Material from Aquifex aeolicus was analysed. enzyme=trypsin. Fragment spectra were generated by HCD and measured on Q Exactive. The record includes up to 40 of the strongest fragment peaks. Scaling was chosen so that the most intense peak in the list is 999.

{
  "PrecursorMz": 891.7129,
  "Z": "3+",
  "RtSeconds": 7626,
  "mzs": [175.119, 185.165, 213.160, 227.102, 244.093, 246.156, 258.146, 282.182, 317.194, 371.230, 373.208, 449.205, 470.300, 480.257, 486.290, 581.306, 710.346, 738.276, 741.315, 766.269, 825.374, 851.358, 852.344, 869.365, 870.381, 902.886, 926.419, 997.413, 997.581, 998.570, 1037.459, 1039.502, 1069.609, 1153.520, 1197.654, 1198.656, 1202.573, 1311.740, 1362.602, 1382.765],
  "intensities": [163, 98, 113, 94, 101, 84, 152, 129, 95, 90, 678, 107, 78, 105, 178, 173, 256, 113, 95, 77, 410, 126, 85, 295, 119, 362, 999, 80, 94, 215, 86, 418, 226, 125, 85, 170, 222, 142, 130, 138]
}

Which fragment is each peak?
ion	m/z
y1	175.12
y2	246.16
y3	317.19
y4	480.26
y5	581.31
y6	710.35
y7	825.37
y8	926.42
y9	1039.50
y10	1202.57
y11	1362.60
y16²⁺	902.89
b4	449.21
b6	741.32
b7	869.37
b9	1037.46
b7-H2O	851.36
b7-NH3	852.34

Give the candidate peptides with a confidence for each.
YGLDYEQPAGGC[Carbamidomethyl]C[Carbamidomethyl]YLTDETYAAR
P(correct): 0.99
Other contenders: none found
Looks chimeric with: IVSVALEAGANAVVIPEK [z=2] - b2 213.16, y3 373.21, b5 470.30, y4 486.29, y12 1197.65